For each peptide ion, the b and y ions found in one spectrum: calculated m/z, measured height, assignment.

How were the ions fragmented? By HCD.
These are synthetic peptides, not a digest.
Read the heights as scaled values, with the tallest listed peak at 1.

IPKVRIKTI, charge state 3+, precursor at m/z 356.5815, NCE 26
{132.102, 0.020} [y(1)]
{211.144, 0.009} [b(2)]
{233.150, 0.068} [y(2)]
{361.245, 0.008} [y(3)]
{365.253, 0.009} [y(6)^2]
{418.297, 0.007} [b(7)^2]
{429.300, 0.100} [y(7)^2]
{438.307, 0.002} [b(4)]
{468.821, 0.119} [b(8)^2]
{474.329, 0.004} [y(4)]
{477.827, 1.000} [y(8)^2]
{594.409, 0.011} [b(5)]
{630.430, 0.016} [y(5)]
{729.498, 0.103} [y(6)]
{857.593, 0.045} [y(7)]

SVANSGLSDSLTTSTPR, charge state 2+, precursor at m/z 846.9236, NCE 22
{175.119, 0.017} [y(1)]
{187.108, 0.158} [b(2)]
{258.145, 0.097} [b(3)]
{272.172, 0.381} [y(2)]
{372.188, 0.153} [b(4)]
{373.219, 0.254} [y(3)]
{459.220, 0.191} [b(5)]
{460.251, 0.216} [y(4)]
{516.241, 0.060} [b(6)]
{561.299, 0.309} [y(5)]
{629.325, 0.155} [b(7)]
{661.333, 0.064} [y(13)^2]
{662.347, 0.375} [y(6)]
{716.357, 0.055} [b(8)]
{718.355, 0.292} [y(14)^2]
{753.873, 0.732} [y(15)^2]
{775.431, 0.128} [y(7)]
{803.408, 0.017} [y(16)^2]
{831.384, 0.091} [b(9)]
{862.463, 0.242} [y(8)]
{918.416, 0.032} [b(10)]
{977.490, 0.343} [y(9)]
{1031.500, 0.072} [b(11)]
{1064.522, 1.000} [y(10)]
{1132.548, 0.064} [b(12)]
{1177.606, 0.217} [y(11)]
{1233.596, 0.037} [b(13)]
{1234.627, 0.458} [y(12)]
{1320.628, 0.047} [b(14)]
{1321.659, 0.318} [y(13)]
{1421.675, 0.059} [b(15)]
{1435.702, 0.094} [y(14)]
{1506.740, 0.083} [y(15)]

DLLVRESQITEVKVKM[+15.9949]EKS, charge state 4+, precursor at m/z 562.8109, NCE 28
{106.050, 0.025} [y(1)]
{229.118, 0.202} [b(2)]
{234.145, 0.010} [y(2)]
{342.202, 0.047} [b(3)]
{398.885, 0.016} [y(10)^3]
{407.227, 0.006} [b(7)^2]
{433.244, 0.009} [y(7)^2]
{436.579, 0.010} [y(11)^3]
{471.256, 0.010} [b(8)^2]
{482.778, 0.029} [y(8)^2]
{510.223, 0.005} [y(4)]
{547.300, 0.030} [y(9)^2]
{578.322, 0.008} [b(10)^2]
{597.824, 0.146} [y(10)^2]
{603.324, 0.100} [y(15)^3]
{636.347, 0.456} [y(16)^3]
{638.318, 0.007} [y(5)]
{654.366, 0.090} [y(11)^2]
{672.366, 0.009} [b(17)^3]
{674.042, 1.000} [y(17)^3]
{715.065, 0.023} [b(18)^3]
{718.395, 0.016} [y(12)^2]
{726.414, 0.007} [b(6)]
{737.386, 0.015} [y(6)]
{813.446, 0.007} [b(7)]
{826.432, 0.007} [y(14)^2]
{865.481, 0.008} [y(7)]
{941.505, 0.032} [b(8)]

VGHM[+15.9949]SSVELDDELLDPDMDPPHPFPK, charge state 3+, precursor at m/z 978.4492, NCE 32
{147.113, 0.074} [y(1)]
{244.166, 0.155} [y(2)]
{294.156, 0.070} [b(3)]
{410.229, 0.156} [y(7)^2]
{441.191, 0.047} [b(4)]
{488.287, 0.172} [y(4)]
{593.756, 0.121} [b(11)^2]
{625.346, 0.076} [y(5)]
{639.303, 0.134} [y(11)^2]
{658.277, 0.109} [b(12)^2]
{714.324, 0.114} [b(7)]
{819.451, 1.000} [y(7)]
{843.367, 0.240} [b(8)]
{934.478, 0.058} [y(8)]
{956.451, 0.123} [b(9)]
{1065.519, 0.126} [y(9)]
{1071.478, 0.089} [b(10)]
{1180.546, 0.061} [y(10)]
{1186.505, 0.067} [b(11)]
{1277.598, 0.371} [y(11)]
{1315.547, 0.088} [b(12)]
{1392.625, 0.150} [y(12)]
{1428.631, 0.058} [b(13)]

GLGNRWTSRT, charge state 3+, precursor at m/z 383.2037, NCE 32
{120.066, 0.022} [y(1)]
{171.113, 0.047} [b(2)]
{276.167, 0.008} [y(2)]
{363.199, 0.078} [y(3)]
{403.717, 0.013} [y(6)^2]
{460.738, 0.041} [y(7)^2]
{464.246, 0.113} [y(4)]
{489.249, 1.000} [y(8)^2]
{498.278, 0.004} [b(5)]
{545.791, 0.014} [y(9)^2]
{650.326, 0.102} [y(5)]

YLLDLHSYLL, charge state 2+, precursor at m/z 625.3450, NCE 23
{132.102, 0.231} [y(1)]
{245.186, 0.188} [y(2)]
{277.155, 0.597} [b(2)]
{390.239, 0.051} [b(3)]
{487.271, 0.047} [y(8)^2]
{495.281, 0.017} [y(4)]
{503.256, 0.174} [b(8)^2]
{505.266, 0.051} [b(4)]
{543.813, 0.023} [y(9)^2]
{559.798, 0.250} [b(9)^2]
{632.340, 0.049} [y(5)]
{745.424, 0.096} [y(6)]
{755.409, 0.048} [b(6)]
{842.441, 0.225} [b(7)]
{860.451, 0.243} [y(7)]
{973.535, 1.000} [y(8)]
{1005.504, 0.524} [b(8)]
{1086.619, 0.102} [y(9)]
{1118.588, 0.431} [b(9)]

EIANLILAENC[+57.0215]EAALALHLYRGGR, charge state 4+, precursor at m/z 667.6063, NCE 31
{175.119, 0.029} [y(1)]
{243.134, 0.189} [b(2)]
{289.162, 0.026} [y(3)]
{314.171, 0.086} [b(3)]
{409.575, 0.028} [y(11)^3]
{428.214, 0.167} [b(4)]
{429.738, 0.056} [y(7)^2]
{433.254, 0.036} [y(12)^3]
{486.280, 0.117} [y(8)^2]
{521.799, 0.245} [y(9)^2]
{529.612, 0.083} [y(14)^3]
{541.298, 0.310} [b(5)]
{567.627, 0.091} [y(15)^3]
{578.341, 0.378} [y(10)^2]
{610.641, 0.073} [y(16)^3]
{613.859, 0.627} [y(11)^2]
{634.320, 0.174} [y(17)^3]
{649.378, 1.000} [y(12)^2]
{654.382, 0.164} [b(6)]
{672.014, 0.193} [y(18)^3]
{709.709, 0.083} [y(19)^3]
{713.899, 0.750} [y(13)^2]
{767.466, 0.051} [b(7)]
{793.915, 0.519} [y(14)^2]
{838.503, 0.047} [b(8)]
{850.936, 0.645} [y(15)^2]
{915.457, 0.538} [y(16)^2]
{950.976, 0.820} [y(17)^2]
{1007.518, 0.544} [y(18)^2]
{1064.060, 0.057} [y(19)^2]

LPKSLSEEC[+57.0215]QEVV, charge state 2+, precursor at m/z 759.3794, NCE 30
{118.086, 0.090} [y(1)]
{211.144, 0.069} [b(2)]
{217.155, 0.321} [y(2)]
{339.239, 0.093} [b(3)]
{346.197, 0.022} [y(3)]
{378.219, 0.012} [b(7)^2]
{426.271, 0.080} [b(4)]
{442.740, 0.032} [b(8)^2]
{474.256, 0.027} [y(4)]
{522.755, 0.075} [b(9)^2]
{539.355, 0.132} [b(5)]
{586.784, 0.322} [b(10)^2]
{626.387, 0.119} [b(6)]
{634.286, 0.033} [y(5)]
{651.306, 1.000} [b(11)^2]
{700.840, 0.203} [b(12)^2]
{702.837, 0.059} [y(12)^2]
{755.430, 0.180} [b(7)]
{884.472, 0.240} [b(8)]
{1044.503, 0.209} [b(9)]
{1092.488, 0.018} [y(9)]
{1172.562, 0.165} [b(10)]
{1301.604, 0.380} [b(11)]
{1307.615, 0.013} [y(11)]
{1400.673, 0.026} [b(12)]
{1404.667, 0.012} [y(12)]

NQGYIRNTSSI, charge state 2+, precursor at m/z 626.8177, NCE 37
{132.102, 0.181} [y(1)]
{219.134, 0.252} [y(2)]
{243.109, 0.353} [b(2)]
{300.130, 0.151} [b(3)]
{306.166, 0.020} [y(3)]
{463.194, 0.018} [b(4)]
{677.358, 0.234} [y(6)]
{732.379, 0.031} [b(6)]
{790.442, 0.275} [y(7)]
{846.422, 0.027} [b(7)]
{947.469, 0.021} [b(8)]
{953.505, 0.189} [y(8)]
{1010.527, 1.000} [y(9)]
{1034.501, 0.043} [b(9)]
{1121.533, 0.085} [b(10)]
{1138.585, 0.015} [y(10)]

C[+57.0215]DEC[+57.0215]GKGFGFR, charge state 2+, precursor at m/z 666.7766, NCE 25
{175.119, 0.175} [y(1)]
{276.065, 0.377} [b(2)]
{322.187, 0.059} [y(2)]
{379.209, 0.268} [y(3)]
{405.107, 0.426} [b(3)]
{464.727, 0.218} [y(8)^2]
{526.277, 0.153} [y(4)]
{529.248, 0.932} [y(9)^2]
{565.138, 0.207} [b(4)]
{583.299, 1.000} [y(5)]
{586.761, 0.227} [y(10)^2]
{622.160, 0.101} [b(5)]
{711.394, 0.158} [y(6)]
{750.255, 0.144} [b(6)]
{768.415, 0.588} [y(7)]
{807.276, 0.059} [b(7)]
{928.446, 0.499} [y(8)]
{954.344, 0.097} [b(8)]
{1011.366, 0.019} [b(9)]
{1057.488, 0.260} [y(9)]
{1158.434, 0.067} [b(10)]
{1172.515, 0.060} [y(10)]

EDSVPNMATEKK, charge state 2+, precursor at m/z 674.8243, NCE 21
{147.113, 0.014} [y(1)]
{245.077, 0.028} [b(2)]
{275.208, 0.060} [y(2)]
{332.109, 0.151} [b(3)]
{431.177, 0.134} [b(4)]
{459.739, 0.156} [y(8)^2]
{505.298, 0.014} [y(4)]
{509.273, 0.030} [y(9)^2]
{552.790, 0.226} [y(10)^2]
{576.335, 0.015} [y(5)]
{610.303, 0.051} [y(11)^2]
{707.376, 0.011} [y(6)]
{821.419, 0.015} [y(7)]
{918.471, 1.000} [y(8)]
{1017.540, 0.029} [y(9)]
{1074.441, 0.030} [b(10)]
{1104.572, 0.030} [y(10)]
{1202.536, 0.013} [b(11)]

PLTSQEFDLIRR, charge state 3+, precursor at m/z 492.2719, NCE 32
{175.119, 0.216} [y(1)]
{211.144, 0.186} [b(2)]
{279.198, 0.068} [y(4)^2]
{312.192, 0.019} [b(3)]
{410.245, 0.055} [y(6)^2]
{474.767, 0.040} [y(7)^2]
{527.282, 0.029} [b(5)]
{538.796, 0.054} [y(8)^2]
{557.388, 0.048} [y(4)]
{582.312, 0.194} [y(9)^2]
{632.836, 1.000} [y(10)^2]
{689.378, 0.532} [y(11)^2]

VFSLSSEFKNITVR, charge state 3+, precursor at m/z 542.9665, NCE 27
{175.119, 0.040} [y(1)]
{247.144, 0.115} [b(2)]
{334.176, 0.020} [b(3)]
{365.732, 0.006} [y(6)^2]
{375.235, 0.026} [y(3)]
{439.266, 0.007} [y(7)^2]
{513.269, 0.007} [b(9)^2]
{547.304, 0.038} [y(9)^2]
{590.820, 0.139} [y(10)^2]
{647.362, 0.105} [y(11)^2]
{690.878, 1.000} [y(12)^2]
{730.457, 0.011} [y(6)]
{764.412, 0.276} [y(13)^2]
{877.525, 0.037} [y(7)]
{1006.568, 0.010} [y(8)]
{1180.632, 0.011} [y(10)]

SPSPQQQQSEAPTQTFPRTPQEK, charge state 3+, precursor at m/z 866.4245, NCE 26
{147.113, 0.115} [y(1)]
{185.092, 0.361} [b(2)]
{272.124, 0.235} [b(3)]
{276.155, 0.094} [y(2)]
{369.177, 0.024} [b(4)]
{428.238, 0.184} [y(7)^2]
{497.235, 0.153} [b(5)]
{501.267, 0.133} [y(4)]
{501.772, 0.156} [y(8)^2]
{552.296, 0.125} [y(9)^2]
{602.314, 0.032} [y(5)]
{616.325, 0.103} [y(10)^2]
{625.294, 0.213} [b(6)]
{666.849, 0.028} [y(11)^2]
{715.375, 1.000} [y(12)^2]
{750.894, 0.583} [y(13)^2]
{753.353, 0.151} [b(7)]
{815.415, 0.189} [y(14)^2]
{855.468, 0.677} [y(7)]
{858.931, 0.660} [y(15)^2]
{881.411, 0.175} [b(8)]
{922.961, 0.446} [y(16)^2]
{968.443, 0.040} [b(9)]
{986.990, 0.462} [y(17)^2]
{1002.537, 0.219} [y(8)]
{1051.019, 0.442} [y(18)^2]
{1097.486, 0.253} [b(10)]
{1103.584, 0.250} [y(9)]
{1115.048, 0.116} [y(19)^2]
{1161.559, 0.035} [b(21)^2]
{1163.575, 0.864} [y(20)^2]
{1168.523, 0.455} [b(11)]
{1207.091, 0.505} [y(21)^2]
{1226.080, 0.141} [b(22)^2]
{1231.643, 0.091} [y(10)]
{1332.691, 0.082} [y(11)]
{1429.743, 0.222} [y(12)]
{1500.781, 0.036} [y(13)]